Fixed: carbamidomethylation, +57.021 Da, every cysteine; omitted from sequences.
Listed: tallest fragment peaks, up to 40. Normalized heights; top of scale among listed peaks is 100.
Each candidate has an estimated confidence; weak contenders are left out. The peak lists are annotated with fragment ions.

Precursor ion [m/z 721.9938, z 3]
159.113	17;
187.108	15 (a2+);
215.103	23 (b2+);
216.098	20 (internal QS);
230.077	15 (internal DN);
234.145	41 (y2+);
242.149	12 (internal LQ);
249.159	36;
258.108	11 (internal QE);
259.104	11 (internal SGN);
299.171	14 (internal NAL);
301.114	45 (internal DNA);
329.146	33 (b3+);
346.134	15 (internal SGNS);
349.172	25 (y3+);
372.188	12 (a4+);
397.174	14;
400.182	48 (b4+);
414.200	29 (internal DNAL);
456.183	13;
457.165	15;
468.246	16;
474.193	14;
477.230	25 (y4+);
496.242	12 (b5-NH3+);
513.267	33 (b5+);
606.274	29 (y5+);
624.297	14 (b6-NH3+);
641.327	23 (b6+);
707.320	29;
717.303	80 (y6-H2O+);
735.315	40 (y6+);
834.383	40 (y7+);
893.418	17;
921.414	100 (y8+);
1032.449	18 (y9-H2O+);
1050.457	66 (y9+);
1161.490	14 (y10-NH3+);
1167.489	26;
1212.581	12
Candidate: VDNALQSGNSQESVT(fo)EQDSK
Match confidence: 90%
Runners-up: n/a
Modifications: formylation on T15
Elemental formula: C85H138N26O40
Theoretical neutral mass: 2162.9564 Da
Precursor error: +1.5 ppm
Bond coverage: 13 of 19
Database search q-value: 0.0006
Measured neutral mass: 2162.960 Da

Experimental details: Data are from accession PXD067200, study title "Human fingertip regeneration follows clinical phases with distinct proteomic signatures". The sample was prepared from Homo sapiens. Conditions of this sample: material: wound fluid; clinical group: fingertip amputation wound; treatment: silicone finger cap. Digested with trypsin. These spectra were measured on Q Exactive HF.